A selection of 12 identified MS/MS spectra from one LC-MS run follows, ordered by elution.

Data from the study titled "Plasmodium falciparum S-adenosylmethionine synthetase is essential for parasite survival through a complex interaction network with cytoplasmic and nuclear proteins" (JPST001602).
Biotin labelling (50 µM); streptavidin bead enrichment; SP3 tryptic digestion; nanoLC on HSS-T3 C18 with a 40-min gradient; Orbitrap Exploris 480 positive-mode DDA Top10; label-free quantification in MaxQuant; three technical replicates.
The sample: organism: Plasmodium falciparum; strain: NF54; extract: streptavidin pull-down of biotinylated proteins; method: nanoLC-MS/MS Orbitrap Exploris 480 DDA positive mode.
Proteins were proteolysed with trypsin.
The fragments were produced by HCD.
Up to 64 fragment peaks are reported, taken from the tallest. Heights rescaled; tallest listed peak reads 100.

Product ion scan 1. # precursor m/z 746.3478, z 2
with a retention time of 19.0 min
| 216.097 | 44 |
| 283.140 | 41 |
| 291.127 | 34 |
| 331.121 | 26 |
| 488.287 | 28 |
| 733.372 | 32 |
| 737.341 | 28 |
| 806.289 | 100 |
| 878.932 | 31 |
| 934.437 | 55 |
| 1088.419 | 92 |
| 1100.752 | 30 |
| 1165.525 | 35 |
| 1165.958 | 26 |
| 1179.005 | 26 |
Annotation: y4 = 488.287 | y6 = 733.372 | y8 = 934.437 | b2 = 216.097 | b3 = 331.121 | prec-18(2+) = 737.341
Putative IDs:
1) TNDNINSNMNNIK - 90%
Modified residues: none
Neutral mass: 1490.681 Da

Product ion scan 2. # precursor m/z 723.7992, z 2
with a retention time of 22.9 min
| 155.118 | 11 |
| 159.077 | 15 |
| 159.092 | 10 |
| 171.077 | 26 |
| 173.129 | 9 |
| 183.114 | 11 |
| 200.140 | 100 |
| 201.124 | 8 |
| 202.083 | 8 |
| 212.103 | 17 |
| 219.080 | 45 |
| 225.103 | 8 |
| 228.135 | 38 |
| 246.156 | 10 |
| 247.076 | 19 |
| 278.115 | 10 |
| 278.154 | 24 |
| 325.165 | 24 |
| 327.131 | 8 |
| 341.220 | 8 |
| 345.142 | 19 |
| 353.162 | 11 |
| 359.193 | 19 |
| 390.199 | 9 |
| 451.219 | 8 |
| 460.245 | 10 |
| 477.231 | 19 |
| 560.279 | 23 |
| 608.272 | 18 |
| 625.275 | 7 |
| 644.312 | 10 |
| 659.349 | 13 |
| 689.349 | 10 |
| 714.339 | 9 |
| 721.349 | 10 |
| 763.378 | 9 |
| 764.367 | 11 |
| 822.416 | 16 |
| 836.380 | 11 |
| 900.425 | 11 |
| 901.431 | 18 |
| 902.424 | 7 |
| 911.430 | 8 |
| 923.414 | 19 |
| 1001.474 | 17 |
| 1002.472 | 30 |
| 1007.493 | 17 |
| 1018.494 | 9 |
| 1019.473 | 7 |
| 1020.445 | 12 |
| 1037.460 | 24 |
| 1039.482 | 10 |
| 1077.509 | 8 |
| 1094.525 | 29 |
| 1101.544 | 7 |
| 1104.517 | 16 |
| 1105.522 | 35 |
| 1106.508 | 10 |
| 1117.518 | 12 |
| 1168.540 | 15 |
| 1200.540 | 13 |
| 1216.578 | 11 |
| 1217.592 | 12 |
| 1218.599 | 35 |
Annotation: y3 = 390.199 | y4 = 477.231 | y5 = 608.272 | y6 = 721.349 | y7 = 836.380 | y8 = 923.414 | y9 = 1037.460 | b2 = 247.076 | a2 = 219.080
Putative IDs:
1) DMYNSDIMSNEK - 99%
Modified residues: none
Neutral mass: 1445.584 Da
Looks chimeric with: NILSNDVTQTPDK (2+), giving b2 = 228.135 | b3 = 341.220 | y3 = 359.193 | y6 = 689.349 | y10 = 1104.517

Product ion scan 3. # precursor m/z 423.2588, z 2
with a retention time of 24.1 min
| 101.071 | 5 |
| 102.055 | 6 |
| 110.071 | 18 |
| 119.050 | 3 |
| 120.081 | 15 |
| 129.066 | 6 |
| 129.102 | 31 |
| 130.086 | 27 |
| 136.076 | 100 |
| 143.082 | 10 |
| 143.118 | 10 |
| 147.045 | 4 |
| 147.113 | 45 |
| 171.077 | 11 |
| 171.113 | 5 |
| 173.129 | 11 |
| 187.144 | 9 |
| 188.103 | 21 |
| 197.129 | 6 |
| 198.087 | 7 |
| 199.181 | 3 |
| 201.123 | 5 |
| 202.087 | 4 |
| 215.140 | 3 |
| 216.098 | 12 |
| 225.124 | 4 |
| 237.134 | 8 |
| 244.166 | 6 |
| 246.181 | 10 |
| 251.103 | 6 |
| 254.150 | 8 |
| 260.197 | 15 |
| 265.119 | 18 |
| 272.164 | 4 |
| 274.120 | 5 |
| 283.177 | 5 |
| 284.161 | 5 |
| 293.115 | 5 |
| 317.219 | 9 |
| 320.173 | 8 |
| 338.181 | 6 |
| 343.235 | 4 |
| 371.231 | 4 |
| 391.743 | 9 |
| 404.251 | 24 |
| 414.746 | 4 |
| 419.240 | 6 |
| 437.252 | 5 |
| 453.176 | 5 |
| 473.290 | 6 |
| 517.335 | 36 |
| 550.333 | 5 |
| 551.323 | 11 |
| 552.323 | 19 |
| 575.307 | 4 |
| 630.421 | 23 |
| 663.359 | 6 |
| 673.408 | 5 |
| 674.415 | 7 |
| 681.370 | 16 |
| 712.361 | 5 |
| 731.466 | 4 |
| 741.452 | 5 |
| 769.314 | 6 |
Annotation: y1 = 147.113 | y2 = 246.181 | y3 = 317.219 | y4 = 404.251 | y5 = 517.335 | y6 = 630.421 | y7 = 731.466 | b2 = 216.098 | y1-18 = 129.102 | y1-17 = 130.086 | b2-18 = 198.087 | a2 = 188.103 | prec-17(2+) = 414.746 | int(LSAV) = 371.231
Putative IDs:
1) NTILSAVK - 99%
Modified residues: none
Neutral mass: 844.503 Da
Looks chimeric with: VHTVLISTQHAEDIK (4+), giving b2 = 237.134 | y2 = 260.197 | b3 = 338.181 | b4 = 437.252 | b5 = 550.333 | y5 = 575.307 | y6 = 712.361

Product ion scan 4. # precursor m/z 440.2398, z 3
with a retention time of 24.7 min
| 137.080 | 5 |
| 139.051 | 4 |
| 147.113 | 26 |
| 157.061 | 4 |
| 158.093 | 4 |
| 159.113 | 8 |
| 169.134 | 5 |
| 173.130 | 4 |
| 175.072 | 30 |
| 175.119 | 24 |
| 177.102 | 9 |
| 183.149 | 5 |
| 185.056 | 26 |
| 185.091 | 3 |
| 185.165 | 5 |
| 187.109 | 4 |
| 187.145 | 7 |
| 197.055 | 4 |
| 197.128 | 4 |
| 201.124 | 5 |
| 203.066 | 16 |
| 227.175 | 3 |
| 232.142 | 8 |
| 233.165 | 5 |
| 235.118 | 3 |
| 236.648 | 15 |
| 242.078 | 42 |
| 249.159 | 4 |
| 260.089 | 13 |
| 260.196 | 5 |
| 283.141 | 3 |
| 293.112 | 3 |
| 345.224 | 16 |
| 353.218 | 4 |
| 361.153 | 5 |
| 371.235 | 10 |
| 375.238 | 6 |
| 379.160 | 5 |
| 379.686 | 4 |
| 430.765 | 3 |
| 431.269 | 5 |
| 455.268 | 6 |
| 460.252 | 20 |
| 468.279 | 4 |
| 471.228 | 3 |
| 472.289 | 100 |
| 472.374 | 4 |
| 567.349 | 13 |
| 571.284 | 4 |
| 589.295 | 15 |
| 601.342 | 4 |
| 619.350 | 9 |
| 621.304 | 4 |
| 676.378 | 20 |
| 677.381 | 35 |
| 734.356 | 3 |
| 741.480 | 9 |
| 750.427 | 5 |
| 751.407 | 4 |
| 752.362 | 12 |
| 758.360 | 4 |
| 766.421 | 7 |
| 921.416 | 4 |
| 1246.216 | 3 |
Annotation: y1 = 175.119 | y2 = 232.142 | y3 = 345.224 | y4 = 460.252 | y5 = 589.295 | y6 = 752.362 | b3 = 371.235 | b4 = 468.279 | b5 = 567.349 | y1-17 = 158.093 | y5-18 = 571.284 | y6-18 = 734.356 | b3-18 = 353.218
Putative IDs:
1) KLEPVYEDLGR - 99%
Modified residues: none
Neutral mass: 1317.698 Da

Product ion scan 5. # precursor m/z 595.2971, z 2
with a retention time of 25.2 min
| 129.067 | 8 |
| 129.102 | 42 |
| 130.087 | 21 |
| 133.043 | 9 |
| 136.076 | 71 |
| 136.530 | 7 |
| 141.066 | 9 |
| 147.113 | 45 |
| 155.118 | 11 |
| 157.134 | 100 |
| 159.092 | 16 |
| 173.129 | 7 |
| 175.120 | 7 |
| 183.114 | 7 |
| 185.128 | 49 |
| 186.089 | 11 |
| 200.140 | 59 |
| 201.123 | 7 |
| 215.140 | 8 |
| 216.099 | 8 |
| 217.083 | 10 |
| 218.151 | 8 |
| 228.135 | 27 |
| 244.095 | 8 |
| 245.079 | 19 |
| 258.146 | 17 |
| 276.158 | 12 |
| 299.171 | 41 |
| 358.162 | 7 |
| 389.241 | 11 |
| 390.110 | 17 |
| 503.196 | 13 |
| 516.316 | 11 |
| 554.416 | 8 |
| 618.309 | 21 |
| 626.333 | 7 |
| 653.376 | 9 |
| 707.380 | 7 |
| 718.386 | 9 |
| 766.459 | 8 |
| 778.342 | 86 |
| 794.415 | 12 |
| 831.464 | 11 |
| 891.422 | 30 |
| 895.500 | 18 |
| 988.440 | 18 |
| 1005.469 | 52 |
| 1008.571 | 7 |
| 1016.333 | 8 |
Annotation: y1 = 147.113 | y2 = 276.158 | y3 = 389.241 | y5 = 618.309 | y6 = 778.342 | y7 = 891.422 | y8 = 1005.469 | b2 = 185.128 | b3 = 299.171 | y1-18 = 129.102 | y1-17 = 130.087 | y2-18 = 258.146 | y8-17 = 988.440 | a2 = 157.134 | int(LN-28) = 200.140 | int(LN) = 228.135 | int(DLE) = 358.162 | int(C(+57.02)ND) = 390.110 | int(IC(+57.02)ND) = 503.196 | C(cam) immonium = 133.043
Putative IDs:
1) ALNIC(+57.02)NDLEK - 99%
Modified residues: carbamidomethylation on C5
Neutral mass: 1188.580 Da
Looks chimeric with: ANEGYENIELHNALAK (3+), giving b2 = 186.089 | y2 = 218.151 | y5 = 516.316 | y6 = 653.376 | y7 = 766.459 | y8 = 895.500

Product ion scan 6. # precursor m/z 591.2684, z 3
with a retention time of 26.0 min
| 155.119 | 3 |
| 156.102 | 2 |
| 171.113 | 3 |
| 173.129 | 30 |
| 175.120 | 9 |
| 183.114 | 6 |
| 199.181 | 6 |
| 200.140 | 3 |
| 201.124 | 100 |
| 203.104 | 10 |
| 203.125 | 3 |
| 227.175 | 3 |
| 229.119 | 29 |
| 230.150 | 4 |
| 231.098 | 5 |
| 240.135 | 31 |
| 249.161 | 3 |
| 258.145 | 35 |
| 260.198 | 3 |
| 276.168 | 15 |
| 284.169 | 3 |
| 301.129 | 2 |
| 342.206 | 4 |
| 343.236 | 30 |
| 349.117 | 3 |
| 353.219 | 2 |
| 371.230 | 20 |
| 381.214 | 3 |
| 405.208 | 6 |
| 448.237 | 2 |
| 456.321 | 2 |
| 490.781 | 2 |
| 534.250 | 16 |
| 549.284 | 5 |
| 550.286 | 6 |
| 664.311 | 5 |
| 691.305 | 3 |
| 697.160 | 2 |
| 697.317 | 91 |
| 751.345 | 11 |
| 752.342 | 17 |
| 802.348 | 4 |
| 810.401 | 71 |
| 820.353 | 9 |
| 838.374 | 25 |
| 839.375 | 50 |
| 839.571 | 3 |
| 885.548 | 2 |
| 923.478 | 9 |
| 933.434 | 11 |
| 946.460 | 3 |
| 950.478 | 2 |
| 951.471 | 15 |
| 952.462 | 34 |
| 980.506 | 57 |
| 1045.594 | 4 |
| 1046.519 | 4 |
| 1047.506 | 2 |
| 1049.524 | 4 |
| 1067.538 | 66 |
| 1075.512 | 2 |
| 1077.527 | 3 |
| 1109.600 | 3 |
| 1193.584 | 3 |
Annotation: y2 = 284.169 | y5 = 691.305 | y6 = 820.353 | y7 = 933.434 | y8 = 1046.519 | y9 = 1193.584 | b2 = 231.098 | b7 = 839.375 | b8 = 952.462 | y6-18 = 802.348 | a2 = 203.104
Putative IDs:
1) TESTC(+57.02)FIIEEDYHK - 90%
Modified residues: carbamidomethylation on C5
Neutral mass: 1770.783 Da

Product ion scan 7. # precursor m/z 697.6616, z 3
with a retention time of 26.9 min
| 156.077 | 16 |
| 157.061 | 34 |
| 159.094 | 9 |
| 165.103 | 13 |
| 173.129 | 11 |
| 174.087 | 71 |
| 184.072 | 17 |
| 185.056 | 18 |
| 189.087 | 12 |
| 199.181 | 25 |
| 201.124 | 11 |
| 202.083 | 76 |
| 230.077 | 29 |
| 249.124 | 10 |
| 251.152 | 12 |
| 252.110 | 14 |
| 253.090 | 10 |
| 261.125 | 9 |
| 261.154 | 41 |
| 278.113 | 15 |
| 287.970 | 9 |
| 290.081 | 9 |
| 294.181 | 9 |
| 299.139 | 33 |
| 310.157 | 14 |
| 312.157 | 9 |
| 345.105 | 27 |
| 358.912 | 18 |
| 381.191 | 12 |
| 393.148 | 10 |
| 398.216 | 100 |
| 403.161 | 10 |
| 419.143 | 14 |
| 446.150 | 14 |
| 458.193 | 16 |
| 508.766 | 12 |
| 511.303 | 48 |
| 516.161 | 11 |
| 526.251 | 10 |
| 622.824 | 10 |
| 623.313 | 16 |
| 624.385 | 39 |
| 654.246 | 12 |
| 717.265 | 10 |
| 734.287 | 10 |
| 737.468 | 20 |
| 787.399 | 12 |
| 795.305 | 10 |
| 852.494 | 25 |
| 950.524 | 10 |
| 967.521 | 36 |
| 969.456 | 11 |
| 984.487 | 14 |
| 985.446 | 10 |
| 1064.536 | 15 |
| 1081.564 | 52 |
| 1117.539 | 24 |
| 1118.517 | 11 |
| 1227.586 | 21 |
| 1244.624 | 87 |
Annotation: y2 = 261.154 | y3 = 398.216 | y4 = 511.303 | y5 = 624.385 | y6 = 737.468 | y7 = 852.494 | y8 = 967.521 | y9 = 1081.564 | y10 = 1244.624 | y10(2+) = 622.824 | b2 = 202.083 | y3-17 = 381.191 | y9-17 = 1064.536 | y10-17 = 1227.586 | b2-18 = 184.072 | b2-17 = 185.056 | a2 = 174.087 | int(ST) = 189.087 | int(DN) = 230.077 | int(IH) = 251.152 | int(HN) = 252.110 | int(YN) = 278.113 | int(DDN) = 345.105 | int(STDD) = 419.143 | int(TDDN) = 446.150 | int(DDNI) = 458.193
Putative IDs:
1) NSSTDDNIYNDDILIHNK - 99%
Modified residues: none
Neutral mass: 2089.963 Da

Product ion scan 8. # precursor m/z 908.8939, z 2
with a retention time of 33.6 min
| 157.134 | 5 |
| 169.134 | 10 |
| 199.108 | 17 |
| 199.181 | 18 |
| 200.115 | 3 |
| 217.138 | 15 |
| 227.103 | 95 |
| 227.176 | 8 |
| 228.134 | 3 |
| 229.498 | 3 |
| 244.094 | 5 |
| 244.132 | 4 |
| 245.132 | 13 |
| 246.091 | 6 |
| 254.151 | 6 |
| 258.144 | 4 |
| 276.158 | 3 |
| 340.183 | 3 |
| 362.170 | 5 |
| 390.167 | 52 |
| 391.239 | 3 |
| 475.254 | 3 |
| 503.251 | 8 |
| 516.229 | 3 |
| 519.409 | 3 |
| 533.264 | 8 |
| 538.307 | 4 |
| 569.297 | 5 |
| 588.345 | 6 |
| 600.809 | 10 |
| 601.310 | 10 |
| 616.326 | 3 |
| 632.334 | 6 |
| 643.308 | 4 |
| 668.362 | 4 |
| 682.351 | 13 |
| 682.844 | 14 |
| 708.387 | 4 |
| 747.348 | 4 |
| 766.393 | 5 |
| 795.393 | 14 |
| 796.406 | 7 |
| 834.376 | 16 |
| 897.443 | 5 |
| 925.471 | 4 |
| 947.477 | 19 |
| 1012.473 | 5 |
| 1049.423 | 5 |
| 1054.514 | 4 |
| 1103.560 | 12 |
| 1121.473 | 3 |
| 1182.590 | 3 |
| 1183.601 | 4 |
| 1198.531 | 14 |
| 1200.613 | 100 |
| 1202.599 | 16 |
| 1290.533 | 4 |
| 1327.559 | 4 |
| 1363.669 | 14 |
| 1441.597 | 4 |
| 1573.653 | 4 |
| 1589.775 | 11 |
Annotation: y3 = 391.239 | y4 = 538.307 | y6 = 766.393 | y7 = 897.443 | y8 = 1012.473 | y10 = 1198.531 | y11 = 1327.559 | y12 = 1441.597 | b2 = 245.132 | a2 = 217.138
Putative IDs:
1) LMMNEGEDMNNFMIK - 90%
Modified residues: none
Neutral mass: 1815.773 Da
Looks chimeric with: LLPEYPGVLSDVQEEK (2+), giving b2 = 227.176 | y2 = 276.158 | y6 = 747.348 | y10 = 1103.560 | y11 = 1200.613 | y12 = 1363.669 | y14 = 1589.775

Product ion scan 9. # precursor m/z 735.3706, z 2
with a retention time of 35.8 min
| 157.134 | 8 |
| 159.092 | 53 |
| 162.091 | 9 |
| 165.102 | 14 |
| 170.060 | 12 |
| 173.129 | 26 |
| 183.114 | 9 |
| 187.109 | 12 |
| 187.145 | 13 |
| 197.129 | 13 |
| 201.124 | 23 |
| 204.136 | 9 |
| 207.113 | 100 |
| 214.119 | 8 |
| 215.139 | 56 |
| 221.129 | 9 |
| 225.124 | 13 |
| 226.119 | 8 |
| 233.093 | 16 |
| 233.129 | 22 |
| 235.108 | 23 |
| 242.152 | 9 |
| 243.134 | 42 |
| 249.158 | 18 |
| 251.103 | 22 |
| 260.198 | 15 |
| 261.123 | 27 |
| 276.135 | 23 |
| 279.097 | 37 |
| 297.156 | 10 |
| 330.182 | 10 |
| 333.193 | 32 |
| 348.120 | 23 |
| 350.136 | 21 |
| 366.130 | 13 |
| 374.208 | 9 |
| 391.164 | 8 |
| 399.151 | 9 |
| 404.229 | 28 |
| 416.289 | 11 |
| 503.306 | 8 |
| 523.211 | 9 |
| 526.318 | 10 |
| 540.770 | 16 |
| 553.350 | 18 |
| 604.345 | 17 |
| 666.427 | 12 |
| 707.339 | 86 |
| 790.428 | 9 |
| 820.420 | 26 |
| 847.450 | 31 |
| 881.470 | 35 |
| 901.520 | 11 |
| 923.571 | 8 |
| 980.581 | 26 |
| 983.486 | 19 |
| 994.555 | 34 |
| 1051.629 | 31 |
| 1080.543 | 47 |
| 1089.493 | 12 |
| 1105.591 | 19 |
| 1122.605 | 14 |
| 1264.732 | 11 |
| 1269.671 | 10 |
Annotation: y2 = 204.136 | y6 = 707.339 | y7 = 820.420 | y8 = 983.486 | y9 = 1080.543 | y9(2+) = 540.770 | b2 = 243.134 | y2-17 = 187.109 | b2-18 = 225.124 | a2 = 215.139 | int(PYL) = 374.208
Putative IDs:
1) ELFPYLPNYEGK - 99%
Modified residues: none
Neutral mass: 1468.727 Da
Looks chimeric with: SFDVNKPGEDIETLQGGVAGGSILHGVLK (4+), giving b2 = 235.108 | y2 = 260.198 | b3 = 350.136 | y4 = 416.289 | y5 = 553.350 | y6 = 666.427 | y9 = 923.571 | y11 = 1051.629 | b10 = 1089.493

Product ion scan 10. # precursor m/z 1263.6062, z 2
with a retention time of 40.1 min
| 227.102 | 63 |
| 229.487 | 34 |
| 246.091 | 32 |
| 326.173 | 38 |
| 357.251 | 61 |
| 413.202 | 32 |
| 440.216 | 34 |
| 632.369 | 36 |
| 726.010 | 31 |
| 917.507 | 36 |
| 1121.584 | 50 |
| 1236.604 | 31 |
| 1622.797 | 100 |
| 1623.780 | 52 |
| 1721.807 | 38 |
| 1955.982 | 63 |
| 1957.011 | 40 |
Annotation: y3 = 357.251 | y5 = 632.369 | y8 = 917.507 | y10 = 1121.584 | y11 = 1236.604 | y15 = 1622.797 | y18 = 1955.982 | b2 = 246.091 | int(PE) = 227.102 | int(PEV) = 326.173 | int(PEVS) = 413.202 | int(NPEV) = 440.216
Putative IDs:
1) MNPEVSFVGNQSDGFGLDFQPIK - 90%
Modified residues: none
Neutral mass: 2525.198 Da

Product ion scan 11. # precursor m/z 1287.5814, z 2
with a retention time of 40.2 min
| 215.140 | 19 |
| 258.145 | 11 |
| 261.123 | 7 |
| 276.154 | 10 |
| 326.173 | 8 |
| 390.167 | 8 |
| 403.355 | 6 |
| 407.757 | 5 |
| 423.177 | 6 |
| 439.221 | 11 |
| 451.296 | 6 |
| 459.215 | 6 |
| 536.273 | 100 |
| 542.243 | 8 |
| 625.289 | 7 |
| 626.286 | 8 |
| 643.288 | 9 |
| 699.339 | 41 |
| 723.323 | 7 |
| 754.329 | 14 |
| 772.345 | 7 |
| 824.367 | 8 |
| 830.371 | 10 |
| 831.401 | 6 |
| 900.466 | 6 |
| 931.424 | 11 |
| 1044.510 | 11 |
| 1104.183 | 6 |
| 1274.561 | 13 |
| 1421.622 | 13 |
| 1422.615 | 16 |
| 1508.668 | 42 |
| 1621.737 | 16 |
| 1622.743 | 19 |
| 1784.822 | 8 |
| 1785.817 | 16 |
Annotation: y2 = 276.154 | y3 = 439.221 | y4 = 536.273 | y5 = 699.339 | y6 = 830.371 | y7 = 931.424 | y8 = 1044.510 | y10 = 1274.561 | y11 = 1421.622 | y12 = 1508.668 | y13 = 1621.737 | y14 = 1784.822 | b4 = 459.215 | y2-18 = 258.145 | b3-18 = 326.173 | b5-18 = 542.243 | b6-18 = 643.288 | b7-18 = 772.345 | a2 = 215.140 | int(YP) = 261.123 | int(PYE) = 390.167 | y11 isotope = 1422.615 | y13 isotope = 1622.743 | y14 isotope = 1785.817
Putative IDs:
1) EITDTTEYLSFDDLTMYPYEK - 99%
Modified residues: none
Neutral mass: 2573.148 Da

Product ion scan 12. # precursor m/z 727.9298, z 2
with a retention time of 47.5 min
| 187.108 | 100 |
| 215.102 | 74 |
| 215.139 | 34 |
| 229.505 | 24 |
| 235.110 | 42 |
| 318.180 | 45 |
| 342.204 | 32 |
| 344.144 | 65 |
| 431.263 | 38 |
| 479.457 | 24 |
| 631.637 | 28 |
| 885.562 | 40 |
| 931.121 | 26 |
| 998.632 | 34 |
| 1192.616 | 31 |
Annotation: y3 = 318.180 | y4 = 431.263 | y9 = 998.632 | b2 = 215.102 | b3 = 344.144 | a2 = 187.108 | int(VEL) = 342.204
Putative IDs:
1) DVELLDLIILGNK - 90%
Modified residues: none
Neutral mass: 1453.845 Da